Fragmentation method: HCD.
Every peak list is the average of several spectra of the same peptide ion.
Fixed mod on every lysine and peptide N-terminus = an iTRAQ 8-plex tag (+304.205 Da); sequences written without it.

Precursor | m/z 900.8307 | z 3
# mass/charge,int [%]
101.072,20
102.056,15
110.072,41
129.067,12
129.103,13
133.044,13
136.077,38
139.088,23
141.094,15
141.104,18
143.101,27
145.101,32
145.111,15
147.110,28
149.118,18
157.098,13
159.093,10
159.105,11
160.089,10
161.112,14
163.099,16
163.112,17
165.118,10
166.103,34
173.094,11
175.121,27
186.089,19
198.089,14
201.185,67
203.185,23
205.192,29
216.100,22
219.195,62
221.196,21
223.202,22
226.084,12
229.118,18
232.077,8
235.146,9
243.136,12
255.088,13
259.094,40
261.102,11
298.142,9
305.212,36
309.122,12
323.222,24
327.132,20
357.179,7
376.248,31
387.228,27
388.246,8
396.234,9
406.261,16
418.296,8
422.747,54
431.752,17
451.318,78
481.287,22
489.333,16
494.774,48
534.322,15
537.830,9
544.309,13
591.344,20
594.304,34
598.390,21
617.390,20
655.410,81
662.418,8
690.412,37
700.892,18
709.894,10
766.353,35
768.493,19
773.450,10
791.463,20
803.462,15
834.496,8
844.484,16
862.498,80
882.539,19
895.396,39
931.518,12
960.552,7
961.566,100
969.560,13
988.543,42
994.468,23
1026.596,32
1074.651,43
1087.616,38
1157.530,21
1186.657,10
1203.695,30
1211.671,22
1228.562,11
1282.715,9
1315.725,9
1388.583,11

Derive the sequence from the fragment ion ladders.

Precursor at m/z 900.8307 and 3+, hence neutral mass 2699.470 Da.

y series | from C-terminus | start H2O + H+ (19.018):
y1 451.318: +432.300 = K(+304.21)
y2 598.390: +147.072 = F
y3 655.410: +57.020 = G
y4 768.493: +113.083 = L/I
y5 882.539: +114.046 = N
y7 1026.596: +144.057 = possibly G + S (order not shown)
y9 1211.671: +185.075 = possibly A + N, or G + Q (order not shown)
y10 1282.715: +71.044 = A
What is left from the last y ion to MH+: 1417.76 = a gap that this step does not resolve

b series, N-terminal end first, starting from the mass of a proton (1.007):
b1 406.261: +405.254 = T with the terminal +304.21
b2 534.322: +128.061 = Q
b3 591.344: +57.022 = G
b4 690.412: +99.068 = V
b5 791.463: +101.051 = T
b6 862.498: +71.035 = A
b7 961.566: +99.068 = V
b8 1074.651: +113.085 = L/I
b9 1203.695: +129.044 = E

Given the precursor mass, the b ion at 1203.695 and the y ion at 1282.715 break bonds that are 215.07 apart: possibly N + T, or Q + S (order not shown)

These steps get as far as TQGVTAVLE<gap 215.07>A<gap 185.075><gap 144.057>NLGFK, leaving the gaps open. I and L are not distinguished.

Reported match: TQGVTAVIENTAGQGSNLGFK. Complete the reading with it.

- NT: calculated 215.091, observed 215.07
- GQ: calculated 185.080, observed 185.075
- GS: calculated 144.053, observed 144.057
The peptide's calculated mass is 2699.470 Da.

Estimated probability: 0.99
Ions assigned:
101.07 immonium Q
102.06 immonium E
305.21 tag ion
357.18 int(IEN)
406.26 b(1)
451.32 y(1)
534.32 b(2)
591.34 b(3)
598.39 y(2)
655.41 y(3)
662.42 a(4)
690.41 b(4)
768.49 y(4)
773.45 b(5)-18
791.46 b(5)
834.50 a(6)
844.48 b(6)-18
862.50 b(6)
882.54 y(5)
961.57 b(7)
1026.60 y(7)
1074.65 b(8)
1186.66 b(9)-17
1203.70 b(9)
1211.67 y(9)
1282.72 y(10)